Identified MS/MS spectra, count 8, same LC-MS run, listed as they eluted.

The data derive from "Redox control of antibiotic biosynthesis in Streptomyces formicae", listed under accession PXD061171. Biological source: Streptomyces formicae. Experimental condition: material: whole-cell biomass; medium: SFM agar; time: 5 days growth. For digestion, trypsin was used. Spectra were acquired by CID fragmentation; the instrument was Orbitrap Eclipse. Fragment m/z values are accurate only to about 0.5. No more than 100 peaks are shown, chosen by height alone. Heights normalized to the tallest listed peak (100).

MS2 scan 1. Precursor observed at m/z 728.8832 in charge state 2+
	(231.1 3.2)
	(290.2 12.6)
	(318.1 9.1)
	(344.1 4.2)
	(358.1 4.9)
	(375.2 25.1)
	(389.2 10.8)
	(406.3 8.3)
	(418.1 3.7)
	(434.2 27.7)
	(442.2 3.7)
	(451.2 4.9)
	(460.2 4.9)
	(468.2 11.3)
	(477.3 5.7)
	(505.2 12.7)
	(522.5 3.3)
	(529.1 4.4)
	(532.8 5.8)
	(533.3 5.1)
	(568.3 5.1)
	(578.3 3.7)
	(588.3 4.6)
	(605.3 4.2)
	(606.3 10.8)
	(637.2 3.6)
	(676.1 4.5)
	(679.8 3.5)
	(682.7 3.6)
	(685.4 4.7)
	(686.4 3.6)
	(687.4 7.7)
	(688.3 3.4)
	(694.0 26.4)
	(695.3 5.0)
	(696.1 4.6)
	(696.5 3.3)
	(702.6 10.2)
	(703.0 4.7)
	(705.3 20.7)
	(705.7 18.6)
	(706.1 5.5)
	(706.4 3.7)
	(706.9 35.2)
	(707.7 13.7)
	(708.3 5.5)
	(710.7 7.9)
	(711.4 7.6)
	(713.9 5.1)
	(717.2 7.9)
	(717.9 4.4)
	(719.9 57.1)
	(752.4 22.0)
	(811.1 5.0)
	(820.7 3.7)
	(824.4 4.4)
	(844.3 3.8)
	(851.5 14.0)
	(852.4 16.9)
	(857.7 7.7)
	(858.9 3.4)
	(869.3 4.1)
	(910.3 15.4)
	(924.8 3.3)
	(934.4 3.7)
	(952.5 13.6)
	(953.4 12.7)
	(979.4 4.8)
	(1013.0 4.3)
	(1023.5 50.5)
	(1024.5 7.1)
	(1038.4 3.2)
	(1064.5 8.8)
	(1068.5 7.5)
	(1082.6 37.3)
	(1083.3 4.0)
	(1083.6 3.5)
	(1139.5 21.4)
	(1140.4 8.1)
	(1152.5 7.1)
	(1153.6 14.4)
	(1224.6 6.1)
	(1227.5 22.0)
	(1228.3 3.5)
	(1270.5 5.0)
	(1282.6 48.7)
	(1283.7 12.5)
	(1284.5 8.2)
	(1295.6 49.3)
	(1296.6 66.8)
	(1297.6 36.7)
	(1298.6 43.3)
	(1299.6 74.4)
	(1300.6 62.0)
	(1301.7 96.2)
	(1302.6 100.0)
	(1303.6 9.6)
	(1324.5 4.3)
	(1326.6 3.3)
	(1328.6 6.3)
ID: (+304.21)-EATVFTEAER
Probability correct: 99%
Molecular formula: C57[13C]7H102N14[15N]2O22
Peak labels:
358.1  y3-17
375.2  y3
406.3  a1
434.2  b1
477.3  a2
505.2  b2
578.3  a3
605.3  y5
606.3  b3
687.4  b4-18
688.3  b4-18 13C
705.3  b4
719.9  parent-18^2
752.4  y6
851.5  y7
852.4  b5
934.4  y8-18
952.5  y8
1023.5  y9
1024.5  y9 13C
1064.5  b7-18
1082.6  b7
1153.6  b8
1282.6  b9
1283.7  b9 13C

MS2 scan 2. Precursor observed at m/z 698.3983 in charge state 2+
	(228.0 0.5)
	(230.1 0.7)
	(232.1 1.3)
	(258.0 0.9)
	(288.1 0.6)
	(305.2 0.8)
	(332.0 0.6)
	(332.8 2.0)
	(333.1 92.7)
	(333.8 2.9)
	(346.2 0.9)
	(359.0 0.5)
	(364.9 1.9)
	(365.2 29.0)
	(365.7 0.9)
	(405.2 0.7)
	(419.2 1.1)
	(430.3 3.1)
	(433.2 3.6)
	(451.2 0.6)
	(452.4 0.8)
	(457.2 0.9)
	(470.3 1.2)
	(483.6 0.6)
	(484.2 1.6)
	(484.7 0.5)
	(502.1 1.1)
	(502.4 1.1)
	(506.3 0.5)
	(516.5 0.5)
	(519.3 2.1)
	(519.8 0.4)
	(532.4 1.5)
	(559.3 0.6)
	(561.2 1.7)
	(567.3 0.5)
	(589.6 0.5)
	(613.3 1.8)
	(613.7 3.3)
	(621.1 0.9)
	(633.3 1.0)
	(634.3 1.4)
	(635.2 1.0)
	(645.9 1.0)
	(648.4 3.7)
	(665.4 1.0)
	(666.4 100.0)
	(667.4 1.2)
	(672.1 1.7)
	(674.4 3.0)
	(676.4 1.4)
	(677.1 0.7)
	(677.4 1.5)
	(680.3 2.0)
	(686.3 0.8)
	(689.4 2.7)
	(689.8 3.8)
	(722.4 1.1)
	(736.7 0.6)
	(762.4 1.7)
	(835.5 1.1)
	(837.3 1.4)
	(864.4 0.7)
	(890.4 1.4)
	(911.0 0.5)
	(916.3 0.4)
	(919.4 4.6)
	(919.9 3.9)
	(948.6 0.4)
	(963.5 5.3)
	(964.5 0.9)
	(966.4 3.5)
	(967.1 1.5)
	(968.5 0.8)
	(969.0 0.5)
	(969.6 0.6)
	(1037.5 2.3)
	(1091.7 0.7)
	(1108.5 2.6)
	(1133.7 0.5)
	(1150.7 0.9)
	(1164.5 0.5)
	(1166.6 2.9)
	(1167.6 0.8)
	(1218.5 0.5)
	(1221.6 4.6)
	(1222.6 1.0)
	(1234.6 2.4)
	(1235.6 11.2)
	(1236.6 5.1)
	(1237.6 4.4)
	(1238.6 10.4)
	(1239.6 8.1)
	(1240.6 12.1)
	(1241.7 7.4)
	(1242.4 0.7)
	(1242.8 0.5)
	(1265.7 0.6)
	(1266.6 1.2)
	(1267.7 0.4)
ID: (+304.21)-QQLYEAALR
Probability correct: 90%
Molecular formula: C56[13C]7H103N15[15N]2O18
Peak labels:
430.3  y4
433.2  b1
674.4  b3
689.4  parent-18^2
963.5  y8
964.5  y8 13C
966.4  b5
1037.5  b6
1108.5  b7
1221.6  b8
1222.6  b8 13C

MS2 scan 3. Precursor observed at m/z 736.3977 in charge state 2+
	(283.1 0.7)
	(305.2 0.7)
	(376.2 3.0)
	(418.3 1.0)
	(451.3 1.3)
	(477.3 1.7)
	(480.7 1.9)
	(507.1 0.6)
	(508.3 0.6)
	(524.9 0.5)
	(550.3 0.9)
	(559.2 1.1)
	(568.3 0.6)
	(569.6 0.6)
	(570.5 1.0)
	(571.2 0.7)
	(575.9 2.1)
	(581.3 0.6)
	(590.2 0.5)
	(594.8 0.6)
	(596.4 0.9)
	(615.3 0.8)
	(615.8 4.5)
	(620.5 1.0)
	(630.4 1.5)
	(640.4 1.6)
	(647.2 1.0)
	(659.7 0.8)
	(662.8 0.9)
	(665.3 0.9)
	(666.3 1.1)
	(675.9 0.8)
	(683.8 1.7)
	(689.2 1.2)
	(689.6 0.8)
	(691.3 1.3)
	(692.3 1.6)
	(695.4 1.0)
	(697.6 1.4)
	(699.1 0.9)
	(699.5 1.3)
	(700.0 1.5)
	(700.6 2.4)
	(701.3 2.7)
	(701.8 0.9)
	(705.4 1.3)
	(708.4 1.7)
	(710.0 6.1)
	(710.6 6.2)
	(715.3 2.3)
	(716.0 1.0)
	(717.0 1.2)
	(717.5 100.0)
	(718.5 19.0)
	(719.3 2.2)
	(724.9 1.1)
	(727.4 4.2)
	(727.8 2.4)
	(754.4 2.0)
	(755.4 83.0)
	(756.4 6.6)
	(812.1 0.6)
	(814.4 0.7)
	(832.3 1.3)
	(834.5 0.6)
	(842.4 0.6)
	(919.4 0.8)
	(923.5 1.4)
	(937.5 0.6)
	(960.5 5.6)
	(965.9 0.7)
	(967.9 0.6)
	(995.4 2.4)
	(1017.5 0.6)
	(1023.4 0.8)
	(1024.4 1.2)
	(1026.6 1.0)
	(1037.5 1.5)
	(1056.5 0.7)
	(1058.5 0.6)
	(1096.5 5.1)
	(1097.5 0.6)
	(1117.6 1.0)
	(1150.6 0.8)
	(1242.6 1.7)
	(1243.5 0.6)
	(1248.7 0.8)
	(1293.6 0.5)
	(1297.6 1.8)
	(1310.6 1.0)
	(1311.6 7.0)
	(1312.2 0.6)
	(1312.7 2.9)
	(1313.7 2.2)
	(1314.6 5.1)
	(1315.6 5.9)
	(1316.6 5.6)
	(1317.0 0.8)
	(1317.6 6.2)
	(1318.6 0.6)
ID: (+304.21)-ATYDPANLFR
Probability correct: 99%
Molecular formula: C61[13C]7H103N15[15N]2O19 | Organism: Streptomyces formicae
Peak labels:
376.2  b1
717.5  y6
718.5  y6 13C
755.4  b4
756.4  b4 13C
995.4  y8
1096.5  y9
1097.5  y9 13C

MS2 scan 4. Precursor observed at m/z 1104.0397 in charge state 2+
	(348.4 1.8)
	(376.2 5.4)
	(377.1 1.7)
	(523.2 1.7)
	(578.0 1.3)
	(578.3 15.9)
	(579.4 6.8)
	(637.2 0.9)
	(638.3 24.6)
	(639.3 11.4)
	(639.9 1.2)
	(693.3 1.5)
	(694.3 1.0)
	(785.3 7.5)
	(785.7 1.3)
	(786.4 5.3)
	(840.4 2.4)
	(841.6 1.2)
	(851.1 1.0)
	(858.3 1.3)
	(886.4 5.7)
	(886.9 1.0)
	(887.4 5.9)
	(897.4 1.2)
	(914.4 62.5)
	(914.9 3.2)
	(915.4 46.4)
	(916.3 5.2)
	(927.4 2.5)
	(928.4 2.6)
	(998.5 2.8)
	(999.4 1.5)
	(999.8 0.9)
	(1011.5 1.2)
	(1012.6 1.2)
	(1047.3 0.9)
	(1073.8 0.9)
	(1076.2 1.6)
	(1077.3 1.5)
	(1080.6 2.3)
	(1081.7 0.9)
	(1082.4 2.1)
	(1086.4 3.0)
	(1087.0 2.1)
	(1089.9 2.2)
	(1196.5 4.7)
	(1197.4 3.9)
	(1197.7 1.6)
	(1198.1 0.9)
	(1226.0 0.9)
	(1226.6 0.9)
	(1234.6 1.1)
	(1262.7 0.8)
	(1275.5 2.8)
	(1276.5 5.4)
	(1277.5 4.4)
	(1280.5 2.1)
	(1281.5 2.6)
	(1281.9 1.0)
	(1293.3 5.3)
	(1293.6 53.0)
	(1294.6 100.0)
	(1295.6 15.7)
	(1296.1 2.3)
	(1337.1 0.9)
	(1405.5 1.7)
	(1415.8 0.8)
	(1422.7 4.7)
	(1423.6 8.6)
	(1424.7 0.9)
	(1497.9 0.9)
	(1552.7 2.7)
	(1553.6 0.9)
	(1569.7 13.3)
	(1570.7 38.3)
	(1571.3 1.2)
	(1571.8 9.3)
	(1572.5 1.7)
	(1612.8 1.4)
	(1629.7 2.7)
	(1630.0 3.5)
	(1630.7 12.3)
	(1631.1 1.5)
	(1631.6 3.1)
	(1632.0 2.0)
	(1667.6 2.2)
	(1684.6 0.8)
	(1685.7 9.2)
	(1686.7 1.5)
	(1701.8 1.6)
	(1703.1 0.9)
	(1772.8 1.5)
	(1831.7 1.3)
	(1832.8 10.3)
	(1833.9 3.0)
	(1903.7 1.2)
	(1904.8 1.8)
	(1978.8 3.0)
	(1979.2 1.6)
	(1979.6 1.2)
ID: (+304.21)-AFDFEPPTASFDAAFNR
Probability correct: 99%
Molecular formula: C96[13C]7H144N22[15N]2O30 | Organism: Streptomyces formicae
Peak labels:
376.2  b1
377.1  b1 13C
578.3  y5
579.4  y5 13C
638.3  b3
639.3  b3 13C
840.4  y7
886.4  a5
914.4  b5
927.4  y8
998.5  y9
999.4  y9 13C
1080.6  a7
1082.4  y10-17
1196.5  y11
1197.4  y11 13C
1275.5  y12-18
1276.5  y12-17
1277.5  y12-17 13C
1280.5  b9
1293.6  y12
1422.7  y13
1552.7  y14-17
1553.6  y14-17 13C
1569.7  y14
1629.7  b12
1667.6  y15-17

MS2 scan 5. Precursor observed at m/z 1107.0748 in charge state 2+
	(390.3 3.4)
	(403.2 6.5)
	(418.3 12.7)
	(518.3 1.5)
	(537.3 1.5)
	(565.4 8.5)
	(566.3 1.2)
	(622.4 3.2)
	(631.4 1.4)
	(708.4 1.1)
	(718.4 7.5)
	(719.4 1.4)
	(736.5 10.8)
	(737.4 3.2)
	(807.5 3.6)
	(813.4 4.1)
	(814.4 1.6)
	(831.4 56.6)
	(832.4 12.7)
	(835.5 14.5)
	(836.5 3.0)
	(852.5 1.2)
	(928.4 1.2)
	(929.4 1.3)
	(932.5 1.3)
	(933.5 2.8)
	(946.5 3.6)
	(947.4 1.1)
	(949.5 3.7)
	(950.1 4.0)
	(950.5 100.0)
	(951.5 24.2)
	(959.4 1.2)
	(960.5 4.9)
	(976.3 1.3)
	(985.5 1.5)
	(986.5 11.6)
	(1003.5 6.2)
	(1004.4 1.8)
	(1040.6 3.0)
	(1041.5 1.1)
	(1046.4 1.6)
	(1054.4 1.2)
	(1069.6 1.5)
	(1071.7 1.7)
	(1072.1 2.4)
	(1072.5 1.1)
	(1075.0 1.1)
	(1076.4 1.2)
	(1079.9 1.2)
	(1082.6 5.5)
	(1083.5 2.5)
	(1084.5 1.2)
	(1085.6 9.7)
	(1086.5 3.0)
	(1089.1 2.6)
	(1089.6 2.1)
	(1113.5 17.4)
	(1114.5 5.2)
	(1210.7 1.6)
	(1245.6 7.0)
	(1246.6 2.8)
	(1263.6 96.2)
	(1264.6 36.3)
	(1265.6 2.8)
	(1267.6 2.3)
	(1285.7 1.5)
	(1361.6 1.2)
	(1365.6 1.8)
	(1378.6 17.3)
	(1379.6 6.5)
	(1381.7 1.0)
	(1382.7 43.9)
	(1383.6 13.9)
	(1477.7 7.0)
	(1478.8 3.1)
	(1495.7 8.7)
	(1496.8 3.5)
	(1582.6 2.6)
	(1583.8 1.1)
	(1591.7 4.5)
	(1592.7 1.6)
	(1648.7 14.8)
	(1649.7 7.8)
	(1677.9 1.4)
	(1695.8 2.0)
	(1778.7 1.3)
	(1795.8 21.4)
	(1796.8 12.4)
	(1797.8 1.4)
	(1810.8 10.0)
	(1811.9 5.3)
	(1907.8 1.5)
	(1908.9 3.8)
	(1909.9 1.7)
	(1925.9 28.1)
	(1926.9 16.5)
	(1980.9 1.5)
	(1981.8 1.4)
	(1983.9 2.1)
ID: (+304.21)-LFGNVDYPGDISLDDLR
Probability correct: 99%
Molecular formula: C93[13C]7H154N22[15N]2O32 | Organism: Streptomyces formicae
Peak labels:
390.3  a1
403.2  y3
418.3  b1
518.3  y4
565.4  b2
566.3  b2 13C
622.4  b3
736.5  b4
737.4  b4 13C
807.5  a5
813.4  y7-18
831.4  y7
832.4  y7 13C
835.5  b5
836.5  b5 13C
933.5  b6-17
946.5  y8
947.4  y8 13C
950.5  b6
951.5  b6 13C
986.5  y9-17
1003.5  y9
1004.4  y9 13C
1082.6  y10-18
1085.6  a7
1113.5  b7
1114.5  b7 13C
1245.6  y11-18
1263.6  y11
1264.6  y11 13C
1267.6  b9
1378.6  y12
1379.6  y12 13C
1382.7  b10
1383.6  b10 13C
1495.7  b11
1496.8  b11 13C
1582.6  b12
1583.8  b12 13C
1591.7  y14
1592.7  y14 13C
1648.7  y15
1649.7  y15 13C
1695.8  b13
1795.8  y16
1796.8  y16 13C
1810.8  b14
1811.9  b14 13C
1908.9  b15-17
1909.9  b15-17 13C
1925.9  b15
1926.9  b15 13C

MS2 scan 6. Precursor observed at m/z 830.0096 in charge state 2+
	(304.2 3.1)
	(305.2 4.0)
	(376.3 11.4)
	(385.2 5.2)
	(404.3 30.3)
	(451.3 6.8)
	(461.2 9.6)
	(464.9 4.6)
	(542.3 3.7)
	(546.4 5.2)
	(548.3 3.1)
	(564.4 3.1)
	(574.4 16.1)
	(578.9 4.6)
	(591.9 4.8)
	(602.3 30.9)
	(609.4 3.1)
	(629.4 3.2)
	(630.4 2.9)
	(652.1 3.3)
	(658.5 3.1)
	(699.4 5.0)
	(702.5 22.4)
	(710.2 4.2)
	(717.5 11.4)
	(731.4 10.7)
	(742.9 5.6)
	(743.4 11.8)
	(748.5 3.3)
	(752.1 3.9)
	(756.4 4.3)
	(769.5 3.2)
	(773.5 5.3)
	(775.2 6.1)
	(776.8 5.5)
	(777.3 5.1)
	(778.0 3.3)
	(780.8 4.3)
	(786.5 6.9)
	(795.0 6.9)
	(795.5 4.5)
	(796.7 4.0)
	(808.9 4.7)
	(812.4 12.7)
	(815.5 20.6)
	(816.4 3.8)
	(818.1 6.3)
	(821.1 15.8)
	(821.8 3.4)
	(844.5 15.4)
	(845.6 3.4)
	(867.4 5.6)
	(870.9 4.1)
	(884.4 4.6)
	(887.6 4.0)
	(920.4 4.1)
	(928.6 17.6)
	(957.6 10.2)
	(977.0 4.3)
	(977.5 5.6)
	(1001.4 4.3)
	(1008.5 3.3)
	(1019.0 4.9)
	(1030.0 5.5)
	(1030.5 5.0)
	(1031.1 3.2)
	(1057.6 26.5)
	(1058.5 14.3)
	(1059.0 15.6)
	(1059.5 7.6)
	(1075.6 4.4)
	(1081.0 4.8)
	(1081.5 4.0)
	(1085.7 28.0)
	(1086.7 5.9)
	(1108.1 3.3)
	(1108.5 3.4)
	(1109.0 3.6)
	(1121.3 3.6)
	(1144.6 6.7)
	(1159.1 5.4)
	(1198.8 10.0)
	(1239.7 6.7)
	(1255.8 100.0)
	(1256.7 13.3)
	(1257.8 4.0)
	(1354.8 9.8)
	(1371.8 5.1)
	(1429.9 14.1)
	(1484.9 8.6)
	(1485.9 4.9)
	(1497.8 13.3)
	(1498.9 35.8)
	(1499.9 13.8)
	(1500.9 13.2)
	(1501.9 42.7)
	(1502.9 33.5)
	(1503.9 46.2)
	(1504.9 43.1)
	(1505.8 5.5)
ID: (+304.21)-VGIQILESLNLR
Probability correct: 99%
Molecular formula: C68[13C]7H132N18[15N]2O21 | Organism: Streptomyces formicae
Peak labels:
376.3  a1
385.2  y3-17
404.3  b1
461.2  b2
546.4  a3
574.4  b3
602.3  y5
702.5  b4
731.4  y6
815.5  b5
816.4  b5 13C
821.1  parent-18^2
844.5  y7
845.6  y7 13C
928.6  b6
957.6  y8
1057.6  b7
1058.5  b7 13C
1085.7  y9
1086.7  y9 13C
1198.8  y10
1239.7  b9-18
1255.8  y11
1256.7  y11 13C
1354.8  b10-17
1371.8  b10
1484.9  b11
1485.9  b11 13C

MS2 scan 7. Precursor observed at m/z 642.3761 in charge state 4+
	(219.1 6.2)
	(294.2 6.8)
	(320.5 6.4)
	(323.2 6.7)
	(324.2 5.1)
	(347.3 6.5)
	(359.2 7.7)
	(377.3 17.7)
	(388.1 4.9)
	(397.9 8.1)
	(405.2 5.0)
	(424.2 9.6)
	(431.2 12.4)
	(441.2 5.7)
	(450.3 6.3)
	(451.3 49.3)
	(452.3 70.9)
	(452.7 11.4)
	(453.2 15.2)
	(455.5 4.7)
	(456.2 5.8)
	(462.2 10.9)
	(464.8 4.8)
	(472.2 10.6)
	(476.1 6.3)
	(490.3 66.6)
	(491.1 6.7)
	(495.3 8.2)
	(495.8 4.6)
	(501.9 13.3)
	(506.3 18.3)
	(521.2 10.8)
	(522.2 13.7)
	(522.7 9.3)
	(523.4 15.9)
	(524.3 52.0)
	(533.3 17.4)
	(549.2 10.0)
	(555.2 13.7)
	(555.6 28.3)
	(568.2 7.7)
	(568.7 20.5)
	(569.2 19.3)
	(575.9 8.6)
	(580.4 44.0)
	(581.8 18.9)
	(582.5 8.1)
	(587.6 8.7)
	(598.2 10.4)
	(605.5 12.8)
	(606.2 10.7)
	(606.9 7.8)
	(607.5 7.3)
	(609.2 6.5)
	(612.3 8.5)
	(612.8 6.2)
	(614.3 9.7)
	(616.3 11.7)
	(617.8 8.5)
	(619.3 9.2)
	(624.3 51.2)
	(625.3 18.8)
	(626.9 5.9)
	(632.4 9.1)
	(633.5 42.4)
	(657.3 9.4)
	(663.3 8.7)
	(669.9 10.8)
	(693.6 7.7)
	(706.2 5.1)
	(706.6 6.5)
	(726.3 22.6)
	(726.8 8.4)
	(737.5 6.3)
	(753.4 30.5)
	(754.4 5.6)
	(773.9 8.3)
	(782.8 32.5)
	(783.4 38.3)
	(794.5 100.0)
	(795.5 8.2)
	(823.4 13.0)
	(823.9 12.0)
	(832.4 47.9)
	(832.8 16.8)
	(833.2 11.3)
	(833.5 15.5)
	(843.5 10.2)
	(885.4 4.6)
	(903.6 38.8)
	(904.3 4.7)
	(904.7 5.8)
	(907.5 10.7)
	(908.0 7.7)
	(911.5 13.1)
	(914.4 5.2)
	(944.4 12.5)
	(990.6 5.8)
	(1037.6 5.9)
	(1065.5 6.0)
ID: (+304.21)-STM(+15.99)LPGTC(+57.02)LGLLVPILEK(+304.21)
Probability correct: 90%
Molecular formula: C103[13C]14H202N22[15N]4O32S2 | Organism: Streptomyces formicae
Peak labels:
347.3  y3^2
451.3  y1
452.3  y5^2
501.9  y6^2
580.4  y2
612.3  a3
669.9  b10^2
693.6  y3
726.3  b11^2
753.4  b4
754.4  b4 13C
783.4  b12^2
832.4  b13^2
903.6  y5
907.5  b6 or y14^2
990.6  b7-18
1037.6  y16^2

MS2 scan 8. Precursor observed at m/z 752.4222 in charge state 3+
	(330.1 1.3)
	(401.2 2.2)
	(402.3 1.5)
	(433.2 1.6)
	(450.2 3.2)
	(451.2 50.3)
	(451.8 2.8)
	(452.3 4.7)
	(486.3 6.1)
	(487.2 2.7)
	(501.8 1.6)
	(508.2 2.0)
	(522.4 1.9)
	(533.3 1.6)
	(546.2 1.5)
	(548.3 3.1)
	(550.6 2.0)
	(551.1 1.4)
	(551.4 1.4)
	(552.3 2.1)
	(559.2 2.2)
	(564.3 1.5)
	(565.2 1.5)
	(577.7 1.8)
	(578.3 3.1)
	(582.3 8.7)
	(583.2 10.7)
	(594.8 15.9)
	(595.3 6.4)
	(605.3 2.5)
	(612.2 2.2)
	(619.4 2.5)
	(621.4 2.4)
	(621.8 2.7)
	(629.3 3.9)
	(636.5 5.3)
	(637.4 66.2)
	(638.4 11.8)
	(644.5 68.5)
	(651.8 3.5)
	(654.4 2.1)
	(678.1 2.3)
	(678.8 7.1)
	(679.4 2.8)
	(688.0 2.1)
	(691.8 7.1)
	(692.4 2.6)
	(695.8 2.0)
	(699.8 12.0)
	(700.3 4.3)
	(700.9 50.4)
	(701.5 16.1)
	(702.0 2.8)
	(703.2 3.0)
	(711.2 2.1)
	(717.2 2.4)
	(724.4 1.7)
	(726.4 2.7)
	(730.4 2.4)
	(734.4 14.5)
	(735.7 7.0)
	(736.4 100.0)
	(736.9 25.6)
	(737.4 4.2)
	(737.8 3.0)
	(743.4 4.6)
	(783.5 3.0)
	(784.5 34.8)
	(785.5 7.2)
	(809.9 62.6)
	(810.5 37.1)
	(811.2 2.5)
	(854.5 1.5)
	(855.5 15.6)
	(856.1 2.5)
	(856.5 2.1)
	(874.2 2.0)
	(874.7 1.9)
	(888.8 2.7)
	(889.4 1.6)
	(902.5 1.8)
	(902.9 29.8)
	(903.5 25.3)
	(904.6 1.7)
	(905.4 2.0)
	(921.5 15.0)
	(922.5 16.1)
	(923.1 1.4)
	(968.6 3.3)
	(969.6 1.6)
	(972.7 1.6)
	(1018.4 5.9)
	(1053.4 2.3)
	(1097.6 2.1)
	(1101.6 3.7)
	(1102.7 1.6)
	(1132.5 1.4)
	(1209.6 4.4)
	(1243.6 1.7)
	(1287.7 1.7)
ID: (+304.21)-AATPEDLDAVLAFWK(+304.21)
Probability correct: 90%
Molecular formula: C93[13C]14H165N19[15N]4O29 | Organism: Streptomyces formicae
Peak labels:
451.2  y1
548.3  b3
594.8  b9^2
637.4  y2
638.4  y2 13C
644.5  b10^2
700.9  b11^2
736.4  b12^2
784.5  y3
785.5  y3 13C
809.9  b13^2
855.5  y4
902.9  b14^2
968.6  y5
969.6  y5 13C